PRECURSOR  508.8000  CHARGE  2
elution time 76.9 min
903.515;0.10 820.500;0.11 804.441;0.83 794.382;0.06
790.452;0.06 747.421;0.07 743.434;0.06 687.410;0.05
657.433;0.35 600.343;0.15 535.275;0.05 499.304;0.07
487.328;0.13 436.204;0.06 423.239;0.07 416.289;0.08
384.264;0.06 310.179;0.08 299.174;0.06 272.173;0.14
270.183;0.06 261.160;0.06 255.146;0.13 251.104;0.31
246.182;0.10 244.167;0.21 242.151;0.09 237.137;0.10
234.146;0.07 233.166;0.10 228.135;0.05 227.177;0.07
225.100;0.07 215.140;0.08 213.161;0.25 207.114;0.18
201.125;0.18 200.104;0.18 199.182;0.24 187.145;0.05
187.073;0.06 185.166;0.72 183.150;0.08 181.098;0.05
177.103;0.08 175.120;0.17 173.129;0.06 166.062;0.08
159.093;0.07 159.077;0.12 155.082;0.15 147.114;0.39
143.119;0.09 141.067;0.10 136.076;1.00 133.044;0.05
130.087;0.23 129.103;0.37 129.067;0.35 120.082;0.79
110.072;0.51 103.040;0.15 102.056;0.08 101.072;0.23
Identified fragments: 120.08 is imm. F | 175.12 is y1+ | 185.17 is a2+ | 213.16 is b2+ | 255.15 is y2-NH3+ | 270.18 is b3+ | 272.17 is y2+ | 499.30 is y4+ | 747.42 is y6+ | 804.44 is y7+ | 903.52 is y8+
Leading candidate: LVGFTNIPR
Posterior probability: 99%
Modifications: none
Elemental formula: C47H77N13O12
Explained intensity: 30%
Bond coverage: 6 of 8
Taxon: Candida albicans
Neutral mass: 1015.585 Da
Specificity: one end was not made by the enzyme

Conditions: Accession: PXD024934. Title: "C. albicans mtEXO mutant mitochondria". This one is from Candida albicans. Recorded for this sample: material: isolated mitochondria; extract: FASP trypsin digest. Digestion was done with trypsin. Instrument: LTQ Orbitrap Elite; fragmentation: HCD.